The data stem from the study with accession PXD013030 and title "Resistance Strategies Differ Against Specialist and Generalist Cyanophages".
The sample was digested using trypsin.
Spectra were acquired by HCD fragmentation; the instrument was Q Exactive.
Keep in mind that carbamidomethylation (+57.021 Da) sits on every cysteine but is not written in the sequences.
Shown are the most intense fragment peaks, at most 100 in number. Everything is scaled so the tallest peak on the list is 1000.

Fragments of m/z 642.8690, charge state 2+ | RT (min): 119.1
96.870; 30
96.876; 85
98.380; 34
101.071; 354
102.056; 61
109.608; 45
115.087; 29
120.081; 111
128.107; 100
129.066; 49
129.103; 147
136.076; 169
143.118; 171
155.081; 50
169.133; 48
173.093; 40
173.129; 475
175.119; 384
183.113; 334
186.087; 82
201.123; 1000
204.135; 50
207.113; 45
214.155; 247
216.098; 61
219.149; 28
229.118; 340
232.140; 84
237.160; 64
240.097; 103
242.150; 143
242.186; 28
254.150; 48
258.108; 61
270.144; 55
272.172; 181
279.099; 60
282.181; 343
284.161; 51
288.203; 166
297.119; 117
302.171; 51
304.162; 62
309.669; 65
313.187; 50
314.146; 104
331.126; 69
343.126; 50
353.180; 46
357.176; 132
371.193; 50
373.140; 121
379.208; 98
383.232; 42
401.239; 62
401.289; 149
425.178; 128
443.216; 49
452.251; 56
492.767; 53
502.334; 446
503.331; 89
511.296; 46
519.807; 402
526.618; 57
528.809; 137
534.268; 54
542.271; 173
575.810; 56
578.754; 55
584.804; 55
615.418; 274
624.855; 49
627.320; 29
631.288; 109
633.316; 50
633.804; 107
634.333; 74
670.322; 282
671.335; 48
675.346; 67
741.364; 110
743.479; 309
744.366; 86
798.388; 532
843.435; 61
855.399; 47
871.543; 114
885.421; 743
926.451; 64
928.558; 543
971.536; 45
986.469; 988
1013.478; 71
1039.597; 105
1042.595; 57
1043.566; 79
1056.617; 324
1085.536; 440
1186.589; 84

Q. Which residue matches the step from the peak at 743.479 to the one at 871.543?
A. Observed difference: 128.064. Matching residue: glutamine (Q). Residue mass: 128.059.

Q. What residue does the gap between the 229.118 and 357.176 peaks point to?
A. The two peaks differ by 128.058; this matches glutamine (Q), residue mass 128.059.

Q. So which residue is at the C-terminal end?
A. Arginine, R.

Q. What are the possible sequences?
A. VEQGQQITLLR
P(correct): 0.99

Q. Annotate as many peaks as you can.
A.
mz,ion
101.071,Q immonium
102.056,E immonium
175.119,y1
201.123,a2
229.118,b2
288.203,y2
314.146,int. QGQ
357.176,b3
401.289,y3
502.334,y4
519.807,y9-H2O^2
528.809,y9^2
615.418,y5
670.322,b6
743.479,y6
871.543,y7
928.558,y8
1039.597,y9-NH3
1056.617,y9

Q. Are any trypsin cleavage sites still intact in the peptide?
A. No, none.

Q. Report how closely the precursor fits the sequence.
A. theoretical_mz=642.8672; error=+2.9 ppm.

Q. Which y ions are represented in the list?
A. y1, y2, y3, y4, y5, y6, y7, y8 and y9.

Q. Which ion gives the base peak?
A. m/z 201.123, ion a2, the first 2 residues (VE), charge 1+, minus CO.